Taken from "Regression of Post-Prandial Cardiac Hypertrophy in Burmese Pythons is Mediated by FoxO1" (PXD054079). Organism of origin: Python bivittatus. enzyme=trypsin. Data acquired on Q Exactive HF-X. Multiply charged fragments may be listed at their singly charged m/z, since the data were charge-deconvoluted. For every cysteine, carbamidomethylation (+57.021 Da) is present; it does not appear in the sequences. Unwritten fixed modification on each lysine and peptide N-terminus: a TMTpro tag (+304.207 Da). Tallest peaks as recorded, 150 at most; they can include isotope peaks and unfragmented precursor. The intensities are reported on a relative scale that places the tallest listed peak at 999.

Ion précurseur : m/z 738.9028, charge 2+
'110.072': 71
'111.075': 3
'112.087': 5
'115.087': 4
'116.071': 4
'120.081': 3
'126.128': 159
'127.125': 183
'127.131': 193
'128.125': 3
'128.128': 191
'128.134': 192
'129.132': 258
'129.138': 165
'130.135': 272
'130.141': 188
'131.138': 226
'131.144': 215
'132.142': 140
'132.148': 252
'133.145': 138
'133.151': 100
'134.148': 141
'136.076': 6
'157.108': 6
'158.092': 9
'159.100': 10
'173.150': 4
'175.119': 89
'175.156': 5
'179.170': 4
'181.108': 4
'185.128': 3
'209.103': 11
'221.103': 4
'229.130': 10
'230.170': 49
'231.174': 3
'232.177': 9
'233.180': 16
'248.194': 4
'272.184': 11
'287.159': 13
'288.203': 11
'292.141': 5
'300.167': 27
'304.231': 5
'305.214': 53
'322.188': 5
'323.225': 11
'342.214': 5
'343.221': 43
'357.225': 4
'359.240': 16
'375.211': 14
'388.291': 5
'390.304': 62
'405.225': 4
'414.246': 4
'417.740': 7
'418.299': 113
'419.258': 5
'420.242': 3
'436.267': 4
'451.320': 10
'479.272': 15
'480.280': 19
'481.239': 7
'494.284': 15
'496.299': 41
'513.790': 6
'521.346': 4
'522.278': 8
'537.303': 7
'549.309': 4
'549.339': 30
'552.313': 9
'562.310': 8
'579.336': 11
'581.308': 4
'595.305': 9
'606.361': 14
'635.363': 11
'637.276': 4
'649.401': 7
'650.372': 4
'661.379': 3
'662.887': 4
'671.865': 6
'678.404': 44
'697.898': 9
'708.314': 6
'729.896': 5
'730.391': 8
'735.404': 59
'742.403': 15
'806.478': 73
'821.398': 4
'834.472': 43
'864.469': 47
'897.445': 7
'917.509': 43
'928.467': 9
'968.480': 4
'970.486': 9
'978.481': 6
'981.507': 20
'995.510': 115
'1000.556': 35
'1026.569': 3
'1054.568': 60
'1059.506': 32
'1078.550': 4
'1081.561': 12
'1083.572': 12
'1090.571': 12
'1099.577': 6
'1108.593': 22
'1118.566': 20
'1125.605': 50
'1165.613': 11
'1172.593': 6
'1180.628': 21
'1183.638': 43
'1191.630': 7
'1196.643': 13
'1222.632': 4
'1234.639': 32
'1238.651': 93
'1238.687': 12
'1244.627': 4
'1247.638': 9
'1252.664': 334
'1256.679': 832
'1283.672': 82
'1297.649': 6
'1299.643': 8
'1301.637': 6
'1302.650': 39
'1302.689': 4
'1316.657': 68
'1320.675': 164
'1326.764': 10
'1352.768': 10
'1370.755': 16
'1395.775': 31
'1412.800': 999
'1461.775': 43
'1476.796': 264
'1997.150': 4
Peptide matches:
* IMGEVM(ox)HALR [probable]
Precursor mass error: -0.2 ppm; Share of listed intensity explained: 56%; Bond coverage: 9 of 9; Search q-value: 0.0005
Ion assignments: {"110.07": "imm H", "111.08": "imm H isotope", "112.09": "imm R-NH3", "126.13": "reporter ion", "127.13": "reporter ion", "127.13": "reporter ion", "128.13": "reporter ion", "128.13": "reporter ion", "128.13": "reporter ion", "129.13": "reporter ion", "129.14": "reporter ion", "130.14": "reporter ion", "130.14": "reporter ion", "131.14": "reporter ion", "131.14": "reporter ion", "132.14": "reporter ion", "132.15": "reporter ion", "133.15": "reporter ion", "133.15": "reporter ion", "134.15": "reporter ion", "157.11": "y1-H2O", "158.09": "y1-NH3", "175.12": "y1", "288.20": "y2", "305.21": "intact tag", "342.21": "y3-NH3", "359.24": "y3", "390.30": "a1", "418.30": "b1", "479.27": "y4-NH3", "496.30": "y4", "521.35": "a2", "549.34": "b2", "579.34": "y5-CH4SO", "595.31": "b8^2", "606.36": "b3", "678.40": "y6-CH4SO", "729.90": "parent-H2O^2", "730.39": "parent-NH3^2", "735.40": "b4", "742.40": "y6", "806.48": "a5", "834.47": "b5", "864.47": "y8-CH4SO", "917.51": "b6-CH4SO", "928.47": "y8", "981.51": "b6", "995.51": "y9-CH4SO", "1054.57": "b7-CH4SO", "1059.51": "y9", "1090.57": "a7", "1118.57": "b7", "1125.61": "b8-CH4SO", "1238.69": "b9-CH4SO", "1302.69": "b9", "1476.80": "parent"}